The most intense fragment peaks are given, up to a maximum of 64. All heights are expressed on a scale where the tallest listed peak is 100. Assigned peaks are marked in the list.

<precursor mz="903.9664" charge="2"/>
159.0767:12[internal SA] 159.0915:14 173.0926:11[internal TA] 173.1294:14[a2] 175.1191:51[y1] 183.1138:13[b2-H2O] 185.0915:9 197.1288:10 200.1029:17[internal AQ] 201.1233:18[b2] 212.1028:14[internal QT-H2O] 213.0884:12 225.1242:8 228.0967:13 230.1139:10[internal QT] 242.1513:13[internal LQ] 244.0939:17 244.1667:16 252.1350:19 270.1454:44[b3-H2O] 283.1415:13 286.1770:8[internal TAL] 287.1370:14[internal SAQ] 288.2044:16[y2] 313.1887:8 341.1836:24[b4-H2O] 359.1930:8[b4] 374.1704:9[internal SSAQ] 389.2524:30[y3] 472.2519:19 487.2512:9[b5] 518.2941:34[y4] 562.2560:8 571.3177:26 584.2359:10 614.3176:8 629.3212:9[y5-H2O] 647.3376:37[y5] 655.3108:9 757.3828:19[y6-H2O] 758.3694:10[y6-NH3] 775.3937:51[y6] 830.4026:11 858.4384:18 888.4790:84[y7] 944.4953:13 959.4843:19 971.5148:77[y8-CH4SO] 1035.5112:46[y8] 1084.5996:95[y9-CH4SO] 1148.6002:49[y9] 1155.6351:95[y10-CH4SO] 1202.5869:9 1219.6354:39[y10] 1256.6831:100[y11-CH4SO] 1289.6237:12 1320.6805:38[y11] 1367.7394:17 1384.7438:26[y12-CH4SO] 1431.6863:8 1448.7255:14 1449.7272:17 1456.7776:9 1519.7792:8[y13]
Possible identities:
1) LSSAQTALM[Oxidation]LQEETIR	99%
Intensity explained: 76%
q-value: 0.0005
Residues whose order the peaks leave open: L1-S2

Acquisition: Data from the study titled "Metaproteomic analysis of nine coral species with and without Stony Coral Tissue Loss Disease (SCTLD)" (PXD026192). Experimental condition: organism: Pseudodiploria clivosa; material: coral nubbin (tissue with skeleton). The sample was digested using trypsin. Instrument used: Orbitrap Fusion Lumos.